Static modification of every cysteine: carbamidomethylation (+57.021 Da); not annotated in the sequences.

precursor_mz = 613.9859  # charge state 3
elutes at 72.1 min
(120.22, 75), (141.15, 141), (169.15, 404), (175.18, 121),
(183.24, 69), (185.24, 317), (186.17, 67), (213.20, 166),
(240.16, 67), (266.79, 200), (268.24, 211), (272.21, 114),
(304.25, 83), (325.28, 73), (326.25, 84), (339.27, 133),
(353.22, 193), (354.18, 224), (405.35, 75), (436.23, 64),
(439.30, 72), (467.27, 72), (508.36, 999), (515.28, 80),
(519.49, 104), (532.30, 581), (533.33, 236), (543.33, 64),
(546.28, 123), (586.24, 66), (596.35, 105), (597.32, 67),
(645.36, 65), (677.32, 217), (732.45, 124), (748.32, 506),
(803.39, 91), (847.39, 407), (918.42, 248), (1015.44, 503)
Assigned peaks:
ion	m/z
y1+	175.18
y4+	532.30
y4++	266.79
y6+	732.45
y7+	803.39
y8+	918.42
b4+	436.23
b7++	405.35
b9++	519.49
y2-H2O+	304.25
F immonium	120.22
Sequences that fit:
- LNAHPEM[Oxidation]LDASIPLFR: confident, 98%
Modifications: oxidation on M7 | Molecular formula: C82H130N22O24S | Error: +0.5 ppm | Explained intensity: 23% | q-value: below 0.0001 | Residues whose order the peaks leave open: L1-H4, P5-M7, S11-I12, P13-F15

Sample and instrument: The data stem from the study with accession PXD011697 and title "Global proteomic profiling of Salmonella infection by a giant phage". Organism: Salmonella phage SPN3US. Experimental condition: material: cells; medium: M9CA medium with glucose. Cleaved with trypsin. MS used: Orbitrap Fusion Lumos. Expect fragment mass errors of up to 0.5 m/z.